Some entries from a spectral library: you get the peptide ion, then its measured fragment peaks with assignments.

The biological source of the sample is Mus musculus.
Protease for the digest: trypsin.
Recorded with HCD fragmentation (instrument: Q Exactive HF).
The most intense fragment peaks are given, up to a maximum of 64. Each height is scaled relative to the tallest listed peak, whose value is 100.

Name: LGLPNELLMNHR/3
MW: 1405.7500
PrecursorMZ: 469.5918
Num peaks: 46
110.072 29 Imm-H
113.645 9
120.081 100
129.102 40
136.076 22
139.374 9
143.118 24 a2
159.092 13
167.082 15
171.113 37 b2
175.119 49 y1
199.181 14
200.139 14
201.123 12
203.602 10
210.584 17
212.103 37
215.140 13
231.114 13
231.123 11
244.093 15
272.783 10
289.255 9
303.304 13
303.314 14
312.178 14 y2
341.146 40 internal PNE
409.209 18
426.221 31 y3
454.231 15 internal LPNE
532.999 10
557.263 54 y4
573.752 10
592.259 10
602.511 10
670.347 78 y5
783.428 17 y6
840.640 10
880.318 11
912.474 23 y7
927.711 10
1004.888 11
1026.513 27 y8
1038.592 9
1088.752 10
1335.810 11
Certainty: 99%

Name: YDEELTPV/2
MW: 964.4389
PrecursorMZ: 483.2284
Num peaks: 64
110.072 6
119.049 2
120.081 10
129.102 35
130.086 3
136.076 33 Imm-Y
141.102 2
147.113 3
158.093 2
169.134 6
171.113 2 internal TP-CO
175.119 5
181.061 2
183.149 2
185.056 2
185.092 4
187.144 3
192.102 2
197.129 5 y2-H2O
199.072 3
199.108 3 internal TP
207.113 2
213.087 4
215.131 2
215.139 100 y2
217.082 5 internal DE-CO
219.113 2
225.124 5 internal EL-H2O
231.098 3 internal EE-CO
233.092 5
237.124 6
240.134 2
241.082 5 internal EE-H2O
243.134 3 internal EL
245.077 14 internal DE
251.103 6 a2
251.150 2
252.134 2
258.145 4
259.093 11 internal EE
265.118 2
276.156 2
279.098 18 b2
283.176 2
294.181 2
303.303 2
308.161 4
316.187 2 y3
319.165 2
326.171 6
335.124 2
345.109 2
354.166 3 internal EEL-H2O
356.109 3 internal DEE-H2O
362.135 3
372.177 2 internal EEL
374.120 11 internal DEE
380.146 5 a3
408.140 7 b3
437.203 2
441.199 2
457.157 2
537.183 4 b4
753.370 2
Certainty: 95%